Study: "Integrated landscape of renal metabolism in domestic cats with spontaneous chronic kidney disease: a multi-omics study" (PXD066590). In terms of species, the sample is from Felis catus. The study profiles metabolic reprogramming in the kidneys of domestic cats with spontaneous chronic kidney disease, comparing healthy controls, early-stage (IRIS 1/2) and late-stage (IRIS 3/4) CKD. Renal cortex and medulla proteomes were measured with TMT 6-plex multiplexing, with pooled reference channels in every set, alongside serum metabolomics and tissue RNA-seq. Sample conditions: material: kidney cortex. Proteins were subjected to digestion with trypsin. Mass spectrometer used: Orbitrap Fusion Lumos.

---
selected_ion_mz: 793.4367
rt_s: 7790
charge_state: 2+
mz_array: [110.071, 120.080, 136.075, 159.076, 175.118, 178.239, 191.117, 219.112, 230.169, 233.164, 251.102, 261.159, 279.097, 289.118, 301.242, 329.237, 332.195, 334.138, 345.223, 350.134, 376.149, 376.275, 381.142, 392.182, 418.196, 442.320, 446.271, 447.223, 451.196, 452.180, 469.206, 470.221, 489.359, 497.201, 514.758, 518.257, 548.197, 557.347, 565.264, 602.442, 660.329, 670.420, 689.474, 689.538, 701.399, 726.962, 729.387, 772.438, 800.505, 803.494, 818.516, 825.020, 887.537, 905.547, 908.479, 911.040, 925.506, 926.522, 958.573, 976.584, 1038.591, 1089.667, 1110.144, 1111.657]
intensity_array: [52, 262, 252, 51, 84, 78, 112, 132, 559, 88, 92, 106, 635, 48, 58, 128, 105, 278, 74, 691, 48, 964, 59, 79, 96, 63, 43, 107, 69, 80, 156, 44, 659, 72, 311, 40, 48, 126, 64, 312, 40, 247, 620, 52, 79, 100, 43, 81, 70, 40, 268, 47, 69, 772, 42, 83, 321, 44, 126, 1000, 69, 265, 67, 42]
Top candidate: YDAFLASESLIK[+229.1629]
Confidence: 0.99
Other possibilities: n/a
PTMs: a TMT 6/10/11-plex tag on K12
Molecular formula: C71[13C]4H117N14[15N]O22
Monoisotopic mass: 1584.8602 Da
Error: -0.9 ppm
Cleavages seen: 10 of 11
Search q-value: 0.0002
From protein: Ribosomal protein (RPL10A, A0ABI8AAZ4)
Taxon: Felis catus
Measured neutral mass: 1584.859 Da
Residues whose order the peaks leave open: Y1-D2
Peaks accounted for: y7 at 976.584; y1 at 376.275; y6 at 905.547; b3 at 350.134; y2 at 489.359; b2 at 279.097; y4 at 689.474; cleaved tag at 230.169; y3 at 602.442; internal-DAF at 334.138; y5 at 818.516; y8 at 1089.667; imm. F at 120.080; imm. Y at 136.075; a4 at 469.206; internal-AF at 219.112; y7-H2O at 958.573; internal-AF-CO at 191.117; internal-DAFL at 447.223; internal-FL at 261.159; internal-AFL at 332.195; a2 at 251.102; internal-FL-CO at 233.164; b4 at 497.201; y5-H2O at 800.505; y6-H2O at 887.537; internal-AS at 159.076